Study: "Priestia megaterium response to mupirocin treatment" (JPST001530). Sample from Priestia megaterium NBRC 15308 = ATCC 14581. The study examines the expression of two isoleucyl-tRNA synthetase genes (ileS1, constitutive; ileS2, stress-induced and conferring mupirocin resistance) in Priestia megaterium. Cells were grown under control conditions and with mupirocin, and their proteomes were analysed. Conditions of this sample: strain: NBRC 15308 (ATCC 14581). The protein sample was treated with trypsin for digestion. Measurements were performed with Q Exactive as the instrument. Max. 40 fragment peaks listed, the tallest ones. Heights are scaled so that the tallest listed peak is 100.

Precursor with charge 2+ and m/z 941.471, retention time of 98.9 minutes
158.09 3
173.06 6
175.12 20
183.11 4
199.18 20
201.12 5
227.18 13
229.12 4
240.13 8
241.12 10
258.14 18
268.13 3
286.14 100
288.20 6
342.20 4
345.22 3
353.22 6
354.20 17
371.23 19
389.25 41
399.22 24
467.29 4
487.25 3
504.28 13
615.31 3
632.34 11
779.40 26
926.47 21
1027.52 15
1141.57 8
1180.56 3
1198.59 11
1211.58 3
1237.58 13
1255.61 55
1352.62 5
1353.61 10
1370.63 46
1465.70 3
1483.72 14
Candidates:
- GDILIDGGNTFFQDTIR [99%]
PTMs: none
Molecular formula: C83H128N22O28
Intensity explained: 88%
Bond coverage: 15 of 16
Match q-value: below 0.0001
Observed mass: 1880.927 Da
Residues the ladder does not order: G1-D2
What each peak is:
286.14 b3
1255.61 y11
1370.63 y12
389.25 y3
779.40 y6
399.22 b4
926.47 y7
175.12 y1
199.18 int IL-CO
371.23 a4
258.14 a3
1027.52 y8
1483.72 y13
227.18 int IL
504.28 y4
632.34 y5
1198.59 y10
1353.61 y12-NH3
1141.57 y9
288.20 y2
173.06 b2
1352.62 y12-H2O
201.12 int DI-CO
342.20 int DIL
229.12 int DI
1465.70 y13-H2O
615.31 y5-NH3
487.25 y4-NH3
268.13 b3-H2O
158.09 y1-NH3